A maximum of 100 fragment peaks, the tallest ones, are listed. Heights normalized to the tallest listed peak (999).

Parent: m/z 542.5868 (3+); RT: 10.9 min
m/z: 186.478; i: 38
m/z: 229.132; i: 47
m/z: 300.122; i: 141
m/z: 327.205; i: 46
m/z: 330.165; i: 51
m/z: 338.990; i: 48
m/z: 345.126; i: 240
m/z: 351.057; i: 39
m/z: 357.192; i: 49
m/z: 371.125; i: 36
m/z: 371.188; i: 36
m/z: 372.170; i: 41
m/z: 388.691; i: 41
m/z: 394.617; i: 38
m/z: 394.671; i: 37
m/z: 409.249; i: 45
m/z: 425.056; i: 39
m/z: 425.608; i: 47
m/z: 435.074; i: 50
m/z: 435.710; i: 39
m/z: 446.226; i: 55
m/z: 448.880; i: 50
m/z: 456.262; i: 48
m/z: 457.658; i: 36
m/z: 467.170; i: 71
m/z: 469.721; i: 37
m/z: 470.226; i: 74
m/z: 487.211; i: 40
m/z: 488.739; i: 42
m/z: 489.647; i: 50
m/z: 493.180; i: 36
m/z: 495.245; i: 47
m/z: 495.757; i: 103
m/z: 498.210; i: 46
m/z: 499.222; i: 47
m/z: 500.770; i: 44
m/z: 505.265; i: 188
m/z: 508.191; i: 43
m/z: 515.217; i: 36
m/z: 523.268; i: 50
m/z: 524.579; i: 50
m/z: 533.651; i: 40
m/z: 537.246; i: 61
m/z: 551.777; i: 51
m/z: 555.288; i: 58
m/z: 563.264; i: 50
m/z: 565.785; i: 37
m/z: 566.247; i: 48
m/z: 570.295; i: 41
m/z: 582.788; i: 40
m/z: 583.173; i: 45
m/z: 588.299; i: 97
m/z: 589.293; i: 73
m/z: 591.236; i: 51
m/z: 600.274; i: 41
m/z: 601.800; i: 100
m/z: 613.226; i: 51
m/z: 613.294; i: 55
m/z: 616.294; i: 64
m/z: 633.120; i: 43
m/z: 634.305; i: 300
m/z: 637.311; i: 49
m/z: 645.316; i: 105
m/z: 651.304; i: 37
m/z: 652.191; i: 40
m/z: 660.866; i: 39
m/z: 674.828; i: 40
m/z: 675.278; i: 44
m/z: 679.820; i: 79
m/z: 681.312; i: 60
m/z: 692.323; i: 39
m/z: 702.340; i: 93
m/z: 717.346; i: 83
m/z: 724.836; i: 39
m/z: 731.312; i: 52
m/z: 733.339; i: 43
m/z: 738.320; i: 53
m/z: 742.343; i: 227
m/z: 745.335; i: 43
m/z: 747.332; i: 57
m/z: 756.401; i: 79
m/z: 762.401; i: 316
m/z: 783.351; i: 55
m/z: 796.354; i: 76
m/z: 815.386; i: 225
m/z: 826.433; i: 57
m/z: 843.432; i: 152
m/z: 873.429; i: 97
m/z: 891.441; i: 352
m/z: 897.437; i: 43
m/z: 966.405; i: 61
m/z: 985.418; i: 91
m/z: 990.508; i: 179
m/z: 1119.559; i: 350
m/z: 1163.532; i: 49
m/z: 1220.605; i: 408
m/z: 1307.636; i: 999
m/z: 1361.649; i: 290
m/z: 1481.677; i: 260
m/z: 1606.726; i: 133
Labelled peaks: 505.265 (y4); 634.305 (y5 +E); 762.401 (y6 +K); 891.441 (y7 +E); 446.226 (y7 2+); 990.508 (y8 +V); 495.757 (y8 2+); 1119.559 (y9 +E); 1220.605 (y10 +T); 1307.636 (y11 +S); 1481.677 (y12 +C[Propionamide]); 616.294 (y5-H2O); 873.429 (y7-H2O); 551.777 (y9-NH3 2+); 601.800 (y10-H2O 2+); 645.316 (y11-H2O 2+); 731.312 (b13-H2O 2+); 330.165 (int. TEV)
Peptide call: GSC[Propionamide]STEVEKETQEK
Conf.: confident
Chemical formula: C64H108N18O29S
Precursor error: +8.3 ppm
Explained intensity: 44%
Backbone bonds with an ion: 9 of 13
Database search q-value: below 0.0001
Protein's organism: Homo sapiens

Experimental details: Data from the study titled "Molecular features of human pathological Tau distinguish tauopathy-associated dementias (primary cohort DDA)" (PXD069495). Source species: Homo sapiens. Experimental condition: material: cerebral cortex; clinical group: Alzheimer disease; extract: sarkosyl-insoluble fraction. Proteolysis: trypsin. Acquisition instrument: timsTOF Pro.